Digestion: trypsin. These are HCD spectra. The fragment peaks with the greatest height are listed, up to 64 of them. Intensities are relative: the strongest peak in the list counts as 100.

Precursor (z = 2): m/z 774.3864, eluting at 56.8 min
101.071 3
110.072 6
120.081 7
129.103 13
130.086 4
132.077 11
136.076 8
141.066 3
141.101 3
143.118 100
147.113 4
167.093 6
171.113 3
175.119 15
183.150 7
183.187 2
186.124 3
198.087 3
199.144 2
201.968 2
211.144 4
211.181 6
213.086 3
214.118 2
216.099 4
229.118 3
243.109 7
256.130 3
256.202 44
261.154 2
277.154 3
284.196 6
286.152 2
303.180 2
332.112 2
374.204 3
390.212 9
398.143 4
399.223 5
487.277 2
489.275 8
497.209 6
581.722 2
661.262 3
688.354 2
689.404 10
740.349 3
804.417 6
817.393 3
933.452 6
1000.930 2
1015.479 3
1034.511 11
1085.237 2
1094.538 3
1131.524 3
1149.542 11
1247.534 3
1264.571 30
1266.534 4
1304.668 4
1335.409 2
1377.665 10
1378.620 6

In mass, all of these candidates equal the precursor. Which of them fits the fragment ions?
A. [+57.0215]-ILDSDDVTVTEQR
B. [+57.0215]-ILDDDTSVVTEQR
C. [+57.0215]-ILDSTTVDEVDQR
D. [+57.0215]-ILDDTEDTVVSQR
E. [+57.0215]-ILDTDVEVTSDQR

D

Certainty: 85%
Peak identities:
m/z 175.119: y1
m/z 303.180: y2
m/z 390.212: y3
m/z 489.275: y4
m/z 689.404: y6
m/z 804.417: y7
m/z 933.452: y8
m/z 1034.511: y9
m/z 1149.542: y10
m/z 1264.571: y11
m/z 1377.665: y12
m/z 171.113: b1
m/z 284.196: b2
m/z 399.223: b3
m/z 286.152: y2-NH3
m/z 1131.524: y10-H2O
m/z 1247.534: y11-NH3
m/z 143.118: a1
m/z 256.202: a2
m/z 198.087: internal SQ-H2O
m/z 199.144: internal VV
m/z 216.099: internal SQ
m/z 229.118: internal LD
m/z 332.112: internal DDT
m/z 101.071: Imm-Q